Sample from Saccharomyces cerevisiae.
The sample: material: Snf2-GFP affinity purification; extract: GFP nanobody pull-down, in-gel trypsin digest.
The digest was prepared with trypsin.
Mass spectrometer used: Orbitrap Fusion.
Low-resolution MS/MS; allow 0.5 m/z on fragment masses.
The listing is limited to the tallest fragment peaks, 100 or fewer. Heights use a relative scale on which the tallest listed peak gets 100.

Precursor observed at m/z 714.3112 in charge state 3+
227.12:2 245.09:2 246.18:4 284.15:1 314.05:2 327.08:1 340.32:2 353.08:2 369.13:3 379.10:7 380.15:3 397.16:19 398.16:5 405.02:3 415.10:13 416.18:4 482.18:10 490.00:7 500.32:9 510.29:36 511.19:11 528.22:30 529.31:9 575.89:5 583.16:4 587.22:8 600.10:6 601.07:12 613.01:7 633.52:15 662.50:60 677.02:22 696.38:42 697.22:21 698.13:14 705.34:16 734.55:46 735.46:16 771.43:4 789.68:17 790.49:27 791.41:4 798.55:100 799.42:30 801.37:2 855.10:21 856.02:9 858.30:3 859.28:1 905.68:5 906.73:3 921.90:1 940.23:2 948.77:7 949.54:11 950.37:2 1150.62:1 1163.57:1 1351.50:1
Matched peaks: 246.18 [y2] | 1150.62 [y10] | 575.89 [y10^2] | 633.52 [y11^2] | 677.02 [y12^2] | 734.55 [y13^2] | 798.55 [y14^2] | 855.10 [y15^2] | 905.68 [y16^2] | 245.09 [b2] | 1163.57 [b11] | 415.10 [b4-18] | 528.22 [b5-18] | 771.43 [b7-18] | 858.30 [b8-18] | 416.18 [b4-18 M+1] | 529.31 [b5-18 M+1] | 859.28 [b8-18 M+1]
Assignment: EDSTIQDSN[+0.9840]GDVKNM[+15.9949]EDVK
How sure: strong, 95%
PTMs: deamidation on N9 and oxidation on M15
Chemical formula: C84H137N23O40S
Theoretical neutral mass: 2139.9114 Da
Intensity explained: 39%
Cleavages seen: 10 of 18
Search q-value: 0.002
Organism: Saccharomyces cerevisiae
Precursor neutral mass: 2139.912 Da
Order taken from the database: E1-D2, G10-D11, V12-D17, V18-K19